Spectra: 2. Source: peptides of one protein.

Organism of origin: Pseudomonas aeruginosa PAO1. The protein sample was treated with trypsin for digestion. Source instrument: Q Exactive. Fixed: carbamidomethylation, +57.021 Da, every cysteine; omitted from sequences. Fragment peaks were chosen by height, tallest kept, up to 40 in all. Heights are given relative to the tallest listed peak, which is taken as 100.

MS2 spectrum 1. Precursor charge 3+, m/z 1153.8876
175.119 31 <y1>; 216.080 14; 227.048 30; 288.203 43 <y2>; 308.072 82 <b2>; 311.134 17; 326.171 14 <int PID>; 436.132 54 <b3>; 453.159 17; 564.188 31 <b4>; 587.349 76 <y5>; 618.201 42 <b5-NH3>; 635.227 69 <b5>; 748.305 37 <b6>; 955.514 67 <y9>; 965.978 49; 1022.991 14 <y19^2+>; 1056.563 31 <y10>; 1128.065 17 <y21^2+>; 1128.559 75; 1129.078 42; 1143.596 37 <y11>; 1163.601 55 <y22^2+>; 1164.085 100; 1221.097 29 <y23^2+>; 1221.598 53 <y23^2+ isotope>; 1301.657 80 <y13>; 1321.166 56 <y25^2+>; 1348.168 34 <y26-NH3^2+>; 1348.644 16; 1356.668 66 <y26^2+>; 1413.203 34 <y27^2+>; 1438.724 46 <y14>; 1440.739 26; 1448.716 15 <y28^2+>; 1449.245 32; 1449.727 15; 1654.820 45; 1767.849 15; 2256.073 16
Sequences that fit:
1) CM(ox)QQALATVDAPIDYLNTHGTSTPVGDVAEIR | 0.99

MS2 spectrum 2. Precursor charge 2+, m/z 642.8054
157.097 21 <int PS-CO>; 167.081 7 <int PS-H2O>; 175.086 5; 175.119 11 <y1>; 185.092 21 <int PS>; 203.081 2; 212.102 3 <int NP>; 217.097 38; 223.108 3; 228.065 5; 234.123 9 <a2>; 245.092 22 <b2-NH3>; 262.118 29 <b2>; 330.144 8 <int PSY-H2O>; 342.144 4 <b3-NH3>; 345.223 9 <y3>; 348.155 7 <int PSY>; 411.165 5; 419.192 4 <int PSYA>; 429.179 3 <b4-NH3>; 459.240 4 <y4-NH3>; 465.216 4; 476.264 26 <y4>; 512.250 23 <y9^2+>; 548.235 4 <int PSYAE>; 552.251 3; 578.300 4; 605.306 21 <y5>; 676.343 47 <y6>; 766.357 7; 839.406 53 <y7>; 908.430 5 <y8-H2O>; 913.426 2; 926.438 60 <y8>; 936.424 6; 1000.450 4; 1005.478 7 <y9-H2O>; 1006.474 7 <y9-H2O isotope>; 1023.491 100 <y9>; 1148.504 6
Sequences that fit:
1) FNPSYAEMGLR | 0.99

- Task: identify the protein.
  3-oxoacyl-[acyl-carrier-protein] synthase 1 (fabB, Q02K94).

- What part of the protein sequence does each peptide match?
  FNPSYAEMGLR (35-45), CMQQALATVDAPIDYLNTHGTSTPVGDVAEIR (278-309).

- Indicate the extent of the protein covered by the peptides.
  11% coverage, from 43 of 405 residues.